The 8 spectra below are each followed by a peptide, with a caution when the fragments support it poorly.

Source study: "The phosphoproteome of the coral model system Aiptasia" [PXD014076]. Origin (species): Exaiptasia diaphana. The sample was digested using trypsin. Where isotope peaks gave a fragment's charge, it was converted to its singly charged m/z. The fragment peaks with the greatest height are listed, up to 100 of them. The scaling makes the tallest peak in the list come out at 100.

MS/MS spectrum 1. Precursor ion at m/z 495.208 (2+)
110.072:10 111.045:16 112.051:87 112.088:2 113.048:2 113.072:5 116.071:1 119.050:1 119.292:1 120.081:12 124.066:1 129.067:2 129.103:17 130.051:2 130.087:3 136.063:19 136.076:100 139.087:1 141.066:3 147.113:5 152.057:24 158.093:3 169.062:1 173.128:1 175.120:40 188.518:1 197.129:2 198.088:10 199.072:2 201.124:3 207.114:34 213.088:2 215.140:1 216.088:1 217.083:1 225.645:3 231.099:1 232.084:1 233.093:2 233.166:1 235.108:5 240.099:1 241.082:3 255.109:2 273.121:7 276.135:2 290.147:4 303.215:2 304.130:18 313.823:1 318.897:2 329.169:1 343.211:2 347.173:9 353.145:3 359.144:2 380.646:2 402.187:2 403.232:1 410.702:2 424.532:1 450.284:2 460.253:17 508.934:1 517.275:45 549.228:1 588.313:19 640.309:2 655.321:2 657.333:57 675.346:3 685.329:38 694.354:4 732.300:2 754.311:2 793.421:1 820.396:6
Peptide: AYS(ph)AGGIDR 99%
Share of listed intensity explained: 52%
Explained peaks: {"175.120": "y1", "290.147": "y2", "403.232": "y3", "460.253": "y4", "517.275": "y5", "588.313": "y6", "235.108": "b2", "158.093": "y1-NH3", "273.121": "y2-NH3", "657.333": "y7-H3PO4", "329.169": "y7-H3PO4++", "820.396": "y8-H3PO4", "410.702": "y8-H3PO4++", "304.130": "b3-H3PO4", "207.114": "a2", "129.067": "internal-AG", "112.088": "Imm-R-NH3", "136.076": "Imm-Y"}

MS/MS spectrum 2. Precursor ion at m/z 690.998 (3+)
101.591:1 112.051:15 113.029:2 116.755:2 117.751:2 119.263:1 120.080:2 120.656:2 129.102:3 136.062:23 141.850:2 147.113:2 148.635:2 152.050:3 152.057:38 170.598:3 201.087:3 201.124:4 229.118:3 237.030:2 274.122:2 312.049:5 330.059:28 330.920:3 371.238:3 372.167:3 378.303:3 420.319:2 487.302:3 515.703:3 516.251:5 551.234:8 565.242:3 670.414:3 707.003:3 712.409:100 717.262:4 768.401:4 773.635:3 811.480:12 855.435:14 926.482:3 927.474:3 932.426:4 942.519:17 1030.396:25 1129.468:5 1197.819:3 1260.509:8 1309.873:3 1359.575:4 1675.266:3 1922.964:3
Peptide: S(ph)RTGQGYAEVMVPQAAGLR 60%; or SRT(ph)GQGYAEVMVPQAAGLR 15%; or SRTGQGY(ph)AEVMVPQAAGLR 15%
The peaks do not settle the modification site.
Explained peaks (top candidate): {"487.302": "y5", "712.409": "y7", "811.480": "y8", "942.519": "y9", "1030.396": "b9", "515.703": "b9++", "1129.468": "b10", "565.242": "b10++", "1260.509": "b11", "1359.575": "b12", "932.426": "b9-H3PO4", "516.251": "b10-H3PO4++", "201.087": "internal-AE", "201.124": "internal-EV-CO", "229.118": "internal-EV"}

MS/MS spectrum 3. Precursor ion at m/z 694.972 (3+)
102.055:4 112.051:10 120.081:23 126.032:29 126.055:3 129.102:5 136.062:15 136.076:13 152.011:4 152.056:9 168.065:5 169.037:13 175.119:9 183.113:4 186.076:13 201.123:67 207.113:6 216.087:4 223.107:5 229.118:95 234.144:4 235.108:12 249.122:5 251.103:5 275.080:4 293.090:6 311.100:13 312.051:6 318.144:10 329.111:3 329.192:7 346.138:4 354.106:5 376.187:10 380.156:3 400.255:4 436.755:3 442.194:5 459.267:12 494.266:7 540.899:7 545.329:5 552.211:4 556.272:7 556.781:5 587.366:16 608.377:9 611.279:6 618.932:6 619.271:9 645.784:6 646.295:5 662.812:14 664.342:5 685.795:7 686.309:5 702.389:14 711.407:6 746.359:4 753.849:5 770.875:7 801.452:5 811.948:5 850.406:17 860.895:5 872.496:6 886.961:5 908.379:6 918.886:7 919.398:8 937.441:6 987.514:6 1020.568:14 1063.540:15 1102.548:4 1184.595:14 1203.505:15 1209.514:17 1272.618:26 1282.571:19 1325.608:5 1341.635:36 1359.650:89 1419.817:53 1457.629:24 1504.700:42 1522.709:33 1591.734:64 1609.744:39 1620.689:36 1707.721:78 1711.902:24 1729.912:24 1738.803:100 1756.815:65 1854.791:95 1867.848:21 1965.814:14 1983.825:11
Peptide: VEFSYSS(ph)TDDAVDKGQVR 55%; or VEFSYSST(ph)DDAVDKGQVR 45%
The peaks do not settle the modification site.
Explained peaks (top candidate): {"175.119": "y1", "459.267": "y4", "587.366": "y5", "702.389": "y6", "801.452": "y7", "872.496": "y8", "436.755": "y8++", "987.514": "y9", "494.266": "y9++", "1102.548": "y10", "685.795": "y12++", "1457.629": "y13", "1620.689": "y14", "1707.721": "y15", "1854.791": "y16", "618.932": "y16+++", "1983.825": "y17", "229.118": "b2", "376.187": "b3", "1272.618": "y12-H3PO4", "1359.650": "y13-H3PO4", "1522.709": "y14-H3PO4", "1609.744": "y15-H3PO4", "1756.815": "y16-H3PO4", "918.886": "y16-H2O++", "1965.814": "y17-H2O", "201.123": "a2", "207.113": "internal-FS-CO", "223.107": "internal-SY-CO", "235.108": "internal-FS", "251.103": "internal-SY", "102.055": "Imm-E", "120.081": "Imm-F", "136.076": "Imm-Y", "619.271": "y16+++ M+1"}

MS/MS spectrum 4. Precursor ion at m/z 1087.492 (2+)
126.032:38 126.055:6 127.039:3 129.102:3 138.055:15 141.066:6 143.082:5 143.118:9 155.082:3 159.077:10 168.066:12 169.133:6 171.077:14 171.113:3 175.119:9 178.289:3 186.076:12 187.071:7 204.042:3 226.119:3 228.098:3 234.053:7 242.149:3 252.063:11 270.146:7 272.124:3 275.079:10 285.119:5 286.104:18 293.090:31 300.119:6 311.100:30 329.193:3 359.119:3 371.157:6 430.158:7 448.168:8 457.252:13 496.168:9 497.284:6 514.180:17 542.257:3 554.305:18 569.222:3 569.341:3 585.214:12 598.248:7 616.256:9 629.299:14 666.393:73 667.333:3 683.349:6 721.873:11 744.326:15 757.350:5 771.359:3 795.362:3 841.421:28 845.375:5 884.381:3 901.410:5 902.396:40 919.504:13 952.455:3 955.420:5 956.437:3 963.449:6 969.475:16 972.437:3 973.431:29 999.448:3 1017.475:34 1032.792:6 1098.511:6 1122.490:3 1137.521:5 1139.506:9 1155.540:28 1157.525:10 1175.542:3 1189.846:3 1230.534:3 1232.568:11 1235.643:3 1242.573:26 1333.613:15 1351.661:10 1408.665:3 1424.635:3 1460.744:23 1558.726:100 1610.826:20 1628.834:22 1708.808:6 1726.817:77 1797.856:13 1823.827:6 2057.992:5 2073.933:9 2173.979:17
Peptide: SDSSAPAPQTGSAPSS(ph)PPPTVR 75%; or SDSSAPAPQTGSAPS(ph)SPPPTVR 15%
The peaks do not settle the modification site.
Explained peaks (top candidate): {"175.119": "y1", "569.341": "y5", "666.393": "y6", "1017.475": "y9", "1175.542": "y11", "1232.568": "y12", "1333.613": "y13", "1558.726": "y15", "1726.817": "y17", "1797.856": "y18", "448.168": "b5", "616.256": "b7", "999.448": "b11", "919.504": "y9-H3PO4", "1235.643": "y13-H3PO4", "1460.744": "y15-H3PO4", "771.359": "y15-NH3++", "1628.834": "y17-H3PO4", "1708.808": "y17-H2O", "359.119": "b4-H2O", "430.158": "b5-H2O", "598.248": "b7-H2O", "1139.506": "b13-H2O", "2173.979": "parent", "141.066": "internal-SA-H2O", "159.077": "internal-SA", "226.119": "internal-PQ", "542.257": "internal-PQTGSA"}

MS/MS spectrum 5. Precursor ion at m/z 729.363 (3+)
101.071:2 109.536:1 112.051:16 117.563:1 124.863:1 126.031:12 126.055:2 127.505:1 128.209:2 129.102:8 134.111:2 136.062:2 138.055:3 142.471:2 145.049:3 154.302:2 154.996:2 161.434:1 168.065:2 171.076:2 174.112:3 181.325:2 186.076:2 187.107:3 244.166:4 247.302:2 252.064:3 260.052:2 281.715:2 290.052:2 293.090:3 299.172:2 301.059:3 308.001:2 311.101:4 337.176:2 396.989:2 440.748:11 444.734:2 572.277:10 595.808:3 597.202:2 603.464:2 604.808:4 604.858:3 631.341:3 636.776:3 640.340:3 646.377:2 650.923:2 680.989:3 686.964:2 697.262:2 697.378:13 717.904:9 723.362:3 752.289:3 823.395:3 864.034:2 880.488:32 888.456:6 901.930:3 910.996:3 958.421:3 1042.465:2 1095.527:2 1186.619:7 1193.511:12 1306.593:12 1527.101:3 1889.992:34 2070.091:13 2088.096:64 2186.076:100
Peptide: T(ph)PSKEEPESKIPHLSTTPK 70%; or TPS(ph)KEEPESKIPHLSTTPK 15%
The peaks do not settle the modification site.
Explained peaks (top candidate): {"244.166": "y2", "646.377": "y6", "880.488": "y8", "440.748": "y8++", "604.858": "y11++", "717.904": "y13++", "910.996": "y16++", "752.289": "b6", "1193.511": "b10", "1306.593": "b11", "129.102": "y1-H2O", "1889.992": "y17-H2O", "1095.527": "b10-H3PO4", "604.808": "b11-H3PO4++", "723.362": "parent-H2O+++", "2186.076": "parent"}

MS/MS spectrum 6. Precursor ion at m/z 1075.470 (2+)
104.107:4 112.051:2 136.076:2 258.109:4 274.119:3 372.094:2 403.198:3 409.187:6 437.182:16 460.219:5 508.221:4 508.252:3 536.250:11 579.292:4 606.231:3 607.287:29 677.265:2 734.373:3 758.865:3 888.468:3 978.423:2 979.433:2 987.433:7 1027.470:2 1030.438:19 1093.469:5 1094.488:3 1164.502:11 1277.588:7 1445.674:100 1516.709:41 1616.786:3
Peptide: GFS(ph)YVAPALADEDETTQQK 99%
Share of listed intensity explained: 77%
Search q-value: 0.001
Explained peaks: {"734.373": "y6", "978.423": "y8", "1093.469": "y9", "1164.502": "y10", "1277.588": "y11", "1445.674": "y13", "1516.709": "y14", "758.865": "y14++", "372.094": "b3", "274.119": "b3-H3PO4", "437.182": "b4-H3PO4", "536.250": "b5-H3PO4", "607.287": "b6-H3PO4", "888.468": "b9-H3PO4", "136.076": "Imm-Y", "979.433": "y8 M+1"}

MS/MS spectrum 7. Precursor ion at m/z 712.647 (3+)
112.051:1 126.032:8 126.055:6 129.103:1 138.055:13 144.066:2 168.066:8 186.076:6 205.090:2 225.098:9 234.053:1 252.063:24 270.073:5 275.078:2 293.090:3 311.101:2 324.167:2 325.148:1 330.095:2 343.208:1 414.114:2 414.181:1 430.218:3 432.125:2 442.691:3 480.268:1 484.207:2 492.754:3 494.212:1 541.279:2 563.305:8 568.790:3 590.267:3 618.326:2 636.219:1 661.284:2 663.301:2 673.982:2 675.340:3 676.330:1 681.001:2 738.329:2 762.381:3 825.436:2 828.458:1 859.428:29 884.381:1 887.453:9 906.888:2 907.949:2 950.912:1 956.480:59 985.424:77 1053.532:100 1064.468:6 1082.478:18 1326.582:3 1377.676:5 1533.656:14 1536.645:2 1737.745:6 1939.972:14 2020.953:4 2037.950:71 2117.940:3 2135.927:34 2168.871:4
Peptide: SHVRT(ph)PS(ph)GTPPPSGSSTPAR 90%; or SHVRT(ph)PSGT(ph)PPPSGSSTPAR 5%
The peaks do not settle the modification site.
Share of listed intensity explained: 60%
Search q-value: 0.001
Explained peaks (top candidate): {"343.208": "y3", "618.326": "y6", "675.340": "y7", "762.381": "y8", "859.428": "y9", "430.218": "y9++", "956.480": "y10", "1053.532": "y11", "738.329": "y15++", "906.888": "y17++", "225.098": "b2", "324.167": "b3", "480.268": "b4", "661.284": "b5", "568.790": "y12-H2O++", "1377.676": "y15-H3PO4", "563.305": "b5-H3PO4", "414.181": "b7-H3PO4++", "884.381": "b8-H3PO4", "442.691": "b8-H3PO4++", "985.424": "b9-H3PO4", "1082.478": "b10-H3PO4", "590.267": "b11-H3PO4++", "2135.927": "parent"}

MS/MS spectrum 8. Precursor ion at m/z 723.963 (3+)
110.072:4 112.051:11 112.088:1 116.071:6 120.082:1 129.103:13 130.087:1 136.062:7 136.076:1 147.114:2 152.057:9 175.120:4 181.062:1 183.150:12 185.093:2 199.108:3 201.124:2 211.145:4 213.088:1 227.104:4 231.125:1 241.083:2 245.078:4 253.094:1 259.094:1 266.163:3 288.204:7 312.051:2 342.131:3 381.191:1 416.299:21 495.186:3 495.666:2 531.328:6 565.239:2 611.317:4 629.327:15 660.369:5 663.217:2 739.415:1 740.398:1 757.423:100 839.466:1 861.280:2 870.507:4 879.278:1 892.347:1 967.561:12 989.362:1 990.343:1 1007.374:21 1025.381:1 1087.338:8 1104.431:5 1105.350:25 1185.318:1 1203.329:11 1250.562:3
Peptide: KHDS(ph)DS(ph)EEDPLPEDLRK 99%
Share of listed intensity explained: 69%
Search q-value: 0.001
Explained peaks: {"147.114": "y1", "416.299": "y3", "531.328": "y4", "660.369": "y5", "757.423": "y6", "870.507": "y7", "967.561": "y8", "266.163": "b2", "381.191": "b3", "663.217": "b5", "1203.329": "b9", "129.103": "y1-H2O", "130.087": "y1-NH3", "739.415": "y6-H2O", "740.398": "y6-NH3", "565.239": "b5-H3PO4", "861.280": "b7-H3PO4", "495.666": "b8-H3PO4++", "1105.350": "b9-H3PO4", "1185.318": "b9-H2O", "183.150": "internal-PL-CO", "185.093": "internal-DP-CO", "199.108": "internal-PE-CO", "211.145": "internal-PL", "213.088": "internal-DP", "227.104": "internal-PE", "241.083": "internal-EE-H2O", "245.078": "internal-ED", "253.094": "internal-HD", "259.094": "internal-EE", "342.131": "internal-EDP", "611.317": "internal-PEDLR", "110.072": "Imm-H", "112.088": "Imm-R-NH3"}